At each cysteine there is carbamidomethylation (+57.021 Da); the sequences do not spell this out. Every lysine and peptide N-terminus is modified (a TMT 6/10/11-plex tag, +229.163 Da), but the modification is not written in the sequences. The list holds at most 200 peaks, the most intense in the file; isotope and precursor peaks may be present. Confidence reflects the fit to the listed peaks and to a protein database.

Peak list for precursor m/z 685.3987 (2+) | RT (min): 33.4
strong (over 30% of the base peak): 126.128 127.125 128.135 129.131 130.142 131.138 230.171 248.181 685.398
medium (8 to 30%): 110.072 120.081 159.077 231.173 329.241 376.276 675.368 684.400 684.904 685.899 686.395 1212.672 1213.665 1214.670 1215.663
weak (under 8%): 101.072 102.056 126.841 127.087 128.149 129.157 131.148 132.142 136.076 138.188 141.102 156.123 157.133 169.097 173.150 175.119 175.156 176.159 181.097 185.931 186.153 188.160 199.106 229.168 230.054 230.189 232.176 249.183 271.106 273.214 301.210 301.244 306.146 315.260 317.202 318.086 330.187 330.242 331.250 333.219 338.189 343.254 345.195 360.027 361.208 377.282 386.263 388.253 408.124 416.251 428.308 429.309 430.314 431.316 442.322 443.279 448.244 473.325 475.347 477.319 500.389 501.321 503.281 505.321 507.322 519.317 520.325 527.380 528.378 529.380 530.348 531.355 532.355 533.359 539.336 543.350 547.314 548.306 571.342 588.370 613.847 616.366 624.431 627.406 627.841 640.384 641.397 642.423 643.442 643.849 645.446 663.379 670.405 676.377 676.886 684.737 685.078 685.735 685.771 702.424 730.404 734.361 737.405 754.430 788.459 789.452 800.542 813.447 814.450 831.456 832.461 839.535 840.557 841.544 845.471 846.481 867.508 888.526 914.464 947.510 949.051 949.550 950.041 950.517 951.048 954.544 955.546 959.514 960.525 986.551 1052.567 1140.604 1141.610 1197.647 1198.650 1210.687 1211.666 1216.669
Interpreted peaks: 376.276 (y1), 539.336 (y2), 640.384 (y3), 754.430 (y4), 867.508 (y5), 954.544 (y6), 416.251 (b1), 503.281 (b2), 616.366 (b3), 730.404 (b4), 831.456 (b5), 737.405 (y4-NH3), 813.447 (b5-H2O), 388.253 (a1), 588.370 (a3), 685.398 (precursor 2+), 136.076 (imm. Y), 230.171 (tag ion), 126.128 (reporter ion), 127.125 (reporter ion), 128.135 (reporter ion), 129.131 (reporter ion), 130.142 (reporter ion), 131.138 (reporter ion), 131.148 (reporter ion), 132.142 (reporter ion iso1), 231.173 (tag ion iso1), 232.176 (tag ion iso2), 377.282 (y1 iso1), 685.899 (precursor 2+ iso1), 686.395 (precursor 2+ iso2), 814.450 (b5-H2O iso1), 832.461 (b5 iso1), 955.546 (y6 iso1)
Likeliest peptide: WSLNTYK - 99%
PTMs: only the fixed ones; Theoretical neutral mass: 1368.7807 Da; Matched intensity: 66%; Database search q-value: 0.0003; Protein match: Arfaptin-1 (ARFIP1, P53367); Residues: 131-137; Protein's organism: Homo sapiens

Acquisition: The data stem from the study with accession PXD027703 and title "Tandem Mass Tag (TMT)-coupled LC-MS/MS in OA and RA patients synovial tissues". Sample: Homo sapiens. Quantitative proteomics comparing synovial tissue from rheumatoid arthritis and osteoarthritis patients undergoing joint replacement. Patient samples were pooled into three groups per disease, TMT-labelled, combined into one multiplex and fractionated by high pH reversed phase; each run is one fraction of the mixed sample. Experimental condition: run type: fraction series; material: synovial tissue; mixed groups: rheumatoid arthritis pools and osteoarthritis pools; extract: high pH reversed-phase peptide fraction. Proteins were proteolysed with trypsin. The peptide ions were fragmented by HCD; the mass spectrometer was Q Exactive.